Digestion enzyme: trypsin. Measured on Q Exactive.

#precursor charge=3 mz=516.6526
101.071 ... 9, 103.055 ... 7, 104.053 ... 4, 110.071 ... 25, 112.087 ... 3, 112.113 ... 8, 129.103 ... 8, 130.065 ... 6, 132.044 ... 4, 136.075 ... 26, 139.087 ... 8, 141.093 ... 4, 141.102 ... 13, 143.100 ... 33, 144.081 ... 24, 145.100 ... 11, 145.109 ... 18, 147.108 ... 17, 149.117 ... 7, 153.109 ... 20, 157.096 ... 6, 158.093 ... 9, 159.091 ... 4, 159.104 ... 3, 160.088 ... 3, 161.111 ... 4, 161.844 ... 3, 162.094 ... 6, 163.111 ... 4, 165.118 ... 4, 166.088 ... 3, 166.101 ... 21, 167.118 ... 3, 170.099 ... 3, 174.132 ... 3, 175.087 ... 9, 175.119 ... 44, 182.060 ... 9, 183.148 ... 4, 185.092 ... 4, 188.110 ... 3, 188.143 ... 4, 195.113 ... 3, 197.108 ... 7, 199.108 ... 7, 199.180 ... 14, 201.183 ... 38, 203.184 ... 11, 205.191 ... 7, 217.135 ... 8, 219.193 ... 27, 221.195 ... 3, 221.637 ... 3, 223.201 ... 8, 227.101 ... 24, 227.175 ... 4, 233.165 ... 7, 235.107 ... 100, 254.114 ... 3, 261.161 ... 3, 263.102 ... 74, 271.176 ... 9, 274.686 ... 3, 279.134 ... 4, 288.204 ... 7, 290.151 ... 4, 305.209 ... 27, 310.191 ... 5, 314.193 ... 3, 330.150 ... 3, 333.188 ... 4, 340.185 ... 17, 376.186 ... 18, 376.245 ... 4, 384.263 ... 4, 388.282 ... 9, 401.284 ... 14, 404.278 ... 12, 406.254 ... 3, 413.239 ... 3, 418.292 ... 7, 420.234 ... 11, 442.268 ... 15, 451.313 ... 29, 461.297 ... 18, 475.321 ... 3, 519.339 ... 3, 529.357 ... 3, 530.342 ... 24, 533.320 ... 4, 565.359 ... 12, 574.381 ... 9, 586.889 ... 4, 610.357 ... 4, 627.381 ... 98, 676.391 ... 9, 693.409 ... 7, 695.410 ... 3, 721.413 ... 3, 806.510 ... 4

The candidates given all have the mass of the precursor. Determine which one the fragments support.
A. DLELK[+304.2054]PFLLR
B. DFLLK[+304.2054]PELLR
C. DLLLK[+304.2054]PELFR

B = DFLLK[+304.2054]PELLR.

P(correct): 99%
Explained peaks: 235.107 [a2+] | 627.381 [y5+] | 263.102 [b2+] | 175.119 [y1+] | 530.342 [y6++] | 461.297 [b5++] | 376.186 [b3+] | 340.185 [internal-PEL] | 401.284 [y3+] | 271.176 [y2-NH3+] | 158.093 [y1-NH3+] | 288.204 [y2+] | 586.889 [y7++] | 610.357 [y5-NH3+] | 384.263 [y3-NH3+] | 314.193 [y5++] | 112.087 [immonium R-NH3]